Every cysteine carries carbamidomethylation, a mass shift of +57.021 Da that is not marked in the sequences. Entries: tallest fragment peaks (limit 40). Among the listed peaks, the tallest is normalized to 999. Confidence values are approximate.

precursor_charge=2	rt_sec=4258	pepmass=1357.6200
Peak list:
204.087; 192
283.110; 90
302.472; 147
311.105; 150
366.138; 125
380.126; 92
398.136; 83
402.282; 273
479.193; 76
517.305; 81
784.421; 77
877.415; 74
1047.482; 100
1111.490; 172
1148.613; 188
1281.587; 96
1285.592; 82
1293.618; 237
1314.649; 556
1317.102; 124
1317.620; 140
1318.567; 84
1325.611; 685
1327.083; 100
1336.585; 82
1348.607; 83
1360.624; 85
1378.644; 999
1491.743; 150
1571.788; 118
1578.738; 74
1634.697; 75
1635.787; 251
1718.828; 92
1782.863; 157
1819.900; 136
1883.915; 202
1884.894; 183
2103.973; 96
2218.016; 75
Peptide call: M(ox)YSVNGYTFGSLPGLSM(ox)CAEDRVK, 0.99
Modifications: oxidation on M1 and oxidation on M17
Elemental formula: C116H180N30O39S3
Precursor mass error: +2.5 ppm
Matched intensity: 74%
Protein match: Ceruloplasmin (CP, P00450)
Residues: 259-282
Measured neutral mass: 2713.225 Da
Stretches of unproven order: M1-Y2, G6-Y7, G14-L15, S16-M17, C18-E20, R22-K24
Ions assigned:
m/z 402.282: y3
m/z 517.305: y4
m/z 877.415: y7
m/z 1111.490: y9
m/z 1281.587: y11
m/z 1378.644: y12
m/z 1491.743: y13
m/z 1578.738: y14
m/z 1635.787: y15
m/z 1782.863: y16
m/z 1883.915: y17
m/z 2103.973: y19
m/z 2218.016: y20
m/z 311.105: b2
m/z 398.136: b3
m/z 1336.585: b12
m/z 1047.482: y9-CH4SO
m/z 1314.649: y12-CH4SO
m/z 1360.624: y12-H2O
m/z 1571.788: y15-CH4SO
m/z 1819.900: y17-CH4SO
m/z 380.126: b3-H2O
m/z 479.193: b4-H2O
m/z 1318.567: b12-H2O
m/z 283.110: a2
m/z 1325.611: prec-CH4SO++
m/z 1348.607: prec-H2O++

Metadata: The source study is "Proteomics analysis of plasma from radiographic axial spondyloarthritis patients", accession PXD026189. The sample material stems from Homo sapiens. Sample conditions: material: depleted plasma; time: baseline; treatment: none (pre-treatment); clinical group: axial spondyloarthritis, non-responder. The protein sample was treated with trypsin for digestion. The spectra were recorded on Q Exactive HF.